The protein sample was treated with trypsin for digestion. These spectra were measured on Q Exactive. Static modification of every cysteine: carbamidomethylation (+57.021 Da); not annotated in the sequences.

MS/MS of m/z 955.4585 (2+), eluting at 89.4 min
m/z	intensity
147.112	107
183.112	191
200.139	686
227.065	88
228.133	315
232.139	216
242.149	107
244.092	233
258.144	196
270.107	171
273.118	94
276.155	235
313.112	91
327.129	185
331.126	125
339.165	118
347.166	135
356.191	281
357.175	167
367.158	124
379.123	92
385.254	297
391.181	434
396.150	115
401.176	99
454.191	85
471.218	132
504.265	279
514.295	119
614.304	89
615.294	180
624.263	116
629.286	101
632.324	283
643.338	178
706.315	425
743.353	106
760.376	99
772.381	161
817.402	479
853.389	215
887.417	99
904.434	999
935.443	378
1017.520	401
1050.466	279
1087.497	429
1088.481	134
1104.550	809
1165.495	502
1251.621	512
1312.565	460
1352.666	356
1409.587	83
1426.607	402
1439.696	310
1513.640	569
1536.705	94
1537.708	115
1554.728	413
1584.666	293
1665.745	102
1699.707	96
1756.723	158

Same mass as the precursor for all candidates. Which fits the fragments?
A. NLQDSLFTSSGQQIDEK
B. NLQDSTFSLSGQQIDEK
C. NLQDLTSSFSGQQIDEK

Candidate B. Compare the matched b and y ions: 14 for A, 17 for B and 14 for C.

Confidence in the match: almost certain
Fragment annotation: 147.112: y1 | 200.139: a2 | 228.133: b2 | 242.149: LQ internal | 244.092: QD internal | 258.144: y2-H2O | 273.118: SGQ internal | 276.155: y2 | 313.112: QDS-H2O internal | 331.126: QDS internal | 339.165: b3-NH3 | 356.191: b3 | 357.175: LQD internal | 391.181: y3 | 401.176: SGQQ internal | 454.191: b4-NH3 | 471.218: b4 | 504.265: y4 | 615.294: y5-NH3 | 632.324: y5 | 743.353: y6-NH3 | 760.376: y6 | 817.402: y7 | 904.434: y8 | 1017.520: y9 | 1104.550: y10 | 1251.621: y11 | 1352.666: y12 | 1439.696: y13 | 1536.705: y14-H2O | 1537.708: y14-NH3 | 1554.728: y14 | 1665.745: y15-NH3